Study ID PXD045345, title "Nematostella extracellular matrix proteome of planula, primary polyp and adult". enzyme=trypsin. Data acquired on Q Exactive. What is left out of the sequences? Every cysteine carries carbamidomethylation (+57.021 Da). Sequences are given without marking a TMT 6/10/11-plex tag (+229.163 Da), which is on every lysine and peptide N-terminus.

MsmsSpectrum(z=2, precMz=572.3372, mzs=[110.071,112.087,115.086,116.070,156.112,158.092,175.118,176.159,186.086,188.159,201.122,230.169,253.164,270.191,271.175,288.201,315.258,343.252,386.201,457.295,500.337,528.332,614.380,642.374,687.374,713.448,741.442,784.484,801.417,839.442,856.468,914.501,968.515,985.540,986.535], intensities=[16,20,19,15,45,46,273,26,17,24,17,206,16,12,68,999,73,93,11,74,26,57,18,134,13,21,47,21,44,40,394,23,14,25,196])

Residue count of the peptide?
8 residues.

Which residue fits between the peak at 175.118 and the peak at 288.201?
Spacing 113.083 -> leucine or isoleucine (L/I), residue mass 113.084.

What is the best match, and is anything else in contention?
- INANVDIR	0.99

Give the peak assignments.
175.12 -> y1, 288.20 -> y2, 687.37 -> y6, 801.42 -> y7, 343.25 -> b1, 457.30 -> b2, 528.33 -> b3, 642.37 -> b4, 741.44 -> b5, 856.47 -> b6, 158.09 -> y1-NH3, 270.19 -> y2-H2O, 271.18 -> y2-NH3, 386.20 -> y3-NH3, 839.44 -> b6-NH3, 315.26 -> a1, 500.34 -> a3, 614.38 -> a4, 713.45 -> a5, 186.09 -> internal NA, 112.09 -> immonium R-NH3, 230.17 -> tag ion